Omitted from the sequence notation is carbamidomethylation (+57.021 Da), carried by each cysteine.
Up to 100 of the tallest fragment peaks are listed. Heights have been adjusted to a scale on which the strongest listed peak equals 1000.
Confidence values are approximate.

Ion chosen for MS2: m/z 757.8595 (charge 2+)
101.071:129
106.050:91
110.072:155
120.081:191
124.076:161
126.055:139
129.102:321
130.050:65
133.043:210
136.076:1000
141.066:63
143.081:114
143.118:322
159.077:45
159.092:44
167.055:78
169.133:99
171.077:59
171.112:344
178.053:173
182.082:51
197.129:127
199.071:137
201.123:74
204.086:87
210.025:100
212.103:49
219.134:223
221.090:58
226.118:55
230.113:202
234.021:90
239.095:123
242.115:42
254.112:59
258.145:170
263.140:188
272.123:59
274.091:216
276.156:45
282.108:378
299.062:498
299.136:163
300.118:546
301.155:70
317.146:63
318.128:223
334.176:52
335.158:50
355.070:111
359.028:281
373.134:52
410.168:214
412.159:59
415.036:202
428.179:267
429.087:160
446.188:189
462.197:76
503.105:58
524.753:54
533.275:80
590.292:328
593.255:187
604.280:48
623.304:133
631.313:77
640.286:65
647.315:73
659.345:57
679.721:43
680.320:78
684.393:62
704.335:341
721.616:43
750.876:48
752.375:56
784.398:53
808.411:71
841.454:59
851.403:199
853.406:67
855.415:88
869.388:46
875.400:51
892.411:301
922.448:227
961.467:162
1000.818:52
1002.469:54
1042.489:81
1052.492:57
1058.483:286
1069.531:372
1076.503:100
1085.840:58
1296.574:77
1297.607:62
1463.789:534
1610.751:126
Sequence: [+42.0106]-SSTQFNKGPSYGLS 99%
Modified residues: acetylation on the N-terminus
Formula: C66H99N17O24
Monoisotopic mass: 1513.7049 Da
Error: -0.3 ppm
Bond coverage: 11 of 13
Neutral mass: 1513.704 Da
Residues the ladder does not order: S2-T3, P9-S10
Assignments: imm(Y) 136.076, b3-H2O+ 300.118, y10+ 1069.531, y11-H2O++ 590.292, b8+ 892.411, b10-H2O+ 1058.483, b4-H2O+ 428.179, y9+ 922.448, b3+ 318.128, y2+ 219.134, imm(F) 120.081, b4+ 446.188, b5+ 593.255, y3-H2O+ 258.145, int. STQ-H2O 299.136, b2-H2O+ 199.071, y6+ 623.304, imm(Q) 101.071, b10+ 1076.503, y1+ 106.050, y7+ 680.320, b12+ 1296.574, y2-H2O+ 201.123, y8+ 808.411, b1+ 130.050, b12-NH3++ 640.286, int. STQ 317.146, y10-NH3+ 1052.492, int. YGL 334.176, b8-NH3+ 875.400, y3+ 276.156, int. GPS 242.115

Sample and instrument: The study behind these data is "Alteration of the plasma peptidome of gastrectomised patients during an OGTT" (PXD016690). Sample source (organism): Homo sapiens. The sample: material: blood plasma; extract: acetonitrile precipitation and HLB solid-phase extraction (peptides). The workflow contained no protease digestion step. The mass spectrometer was Q Exactive.